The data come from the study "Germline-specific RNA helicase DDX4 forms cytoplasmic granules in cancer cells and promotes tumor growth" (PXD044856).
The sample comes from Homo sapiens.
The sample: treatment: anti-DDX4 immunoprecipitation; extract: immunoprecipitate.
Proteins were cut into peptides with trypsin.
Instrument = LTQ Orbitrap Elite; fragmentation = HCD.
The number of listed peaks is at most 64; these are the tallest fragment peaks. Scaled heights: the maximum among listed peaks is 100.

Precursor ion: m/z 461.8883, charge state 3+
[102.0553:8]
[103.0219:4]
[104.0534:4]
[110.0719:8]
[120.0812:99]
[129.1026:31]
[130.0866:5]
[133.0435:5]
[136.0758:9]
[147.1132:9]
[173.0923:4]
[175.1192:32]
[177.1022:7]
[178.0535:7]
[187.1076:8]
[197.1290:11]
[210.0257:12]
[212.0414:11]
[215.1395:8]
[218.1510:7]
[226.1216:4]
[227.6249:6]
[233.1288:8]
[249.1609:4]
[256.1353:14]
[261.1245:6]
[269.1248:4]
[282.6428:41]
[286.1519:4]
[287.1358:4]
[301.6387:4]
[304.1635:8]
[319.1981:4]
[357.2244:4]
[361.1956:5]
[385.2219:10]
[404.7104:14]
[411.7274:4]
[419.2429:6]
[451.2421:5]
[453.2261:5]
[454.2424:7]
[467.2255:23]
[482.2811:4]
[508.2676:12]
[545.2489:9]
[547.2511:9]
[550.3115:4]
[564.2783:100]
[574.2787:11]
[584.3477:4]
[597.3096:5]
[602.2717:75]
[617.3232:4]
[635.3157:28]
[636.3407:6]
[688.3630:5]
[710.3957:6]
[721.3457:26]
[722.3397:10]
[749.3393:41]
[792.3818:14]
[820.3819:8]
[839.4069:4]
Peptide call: REVC(cam)GFAPYER
Confidence in the match: firm
PTMs: carbamidomethylation on C4 | Formula: C60H90N18O18S | Calculated mass: 1382.6401 Da | Precursor mass error: +2.1 ppm | Intensity explained: 68% | Cleavages seen: 9 of 10 | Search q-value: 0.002 | Protein: Large ribosomal subunit protein eL36 (RPL36, Q9Y3U8) | Location: 45-55 | Precursor neutral mass: 1382.643 Da | Cleavage: one end was not made by the enzyme
Peak labels:
[102.0553:8] immonium E
[103.0219:4] n/a
[104.0534:4] n/a
[110.0719:8] n/a
[120.0812:99] immonium F
[129.1026:31] n/a
[130.0866:5] n/a
[133.0435:5] immonium C(cam)
[136.0758:9] immonium Y
[147.1132:9] n/a
[173.0923:4] n/a
[175.1192:32] y1
[177.1022:7] n/a
[178.0535:7] n/a
[187.1076:8] n/a
[197.1290:11] n/a
[210.0257:12] n/a
[212.0414:11] n/a
[215.1395:8] n/a
[218.1510:7] n/a
[226.1216:4] n/a
[227.6249:6] n/a
[233.1288:8] PY-CO internal
[249.1609:4] n/a
[256.1353:14] n/a
[261.1245:6] PY internal
[269.1248:4] b2-NH3
[282.6428:41] y4^2+
[286.1519:4] b2
[287.1358:4] y2-NH3
[301.6387:4] b5^2+
[304.1635:8] y2
[319.1981:4] n/a
[357.2244:4] a3
[361.1956:5] n/a
[385.2219:10] b3
[404.7104:14] n/a
[411.7274:4] n/a
[419.2429:6] n/a
[451.2421:5] n/a
[453.2261:5] n/a
[454.2424:7] n/a
[467.2255:23] y3
[482.2811:4] n/a
[508.2676:12] n/a
[545.2489:9] b4
[547.2511:9] y4-NH3
[550.3115:4] n/a
[564.2783:100] y4
[574.2787:11] a5
[584.3477:4] n/a
[597.3096:5] n/a
[602.2717:75] b5
[617.3232:4] n/a
[635.3157:28] y5
[636.3407:6] n/a
[688.3630:5] n/a
[710.3957:6] n/a
[721.3457:26] a6
[722.3397:10] n/a
[749.3393:41] b6
[792.3818:14] a7
[820.3819:8] b7
[839.4069:4] y7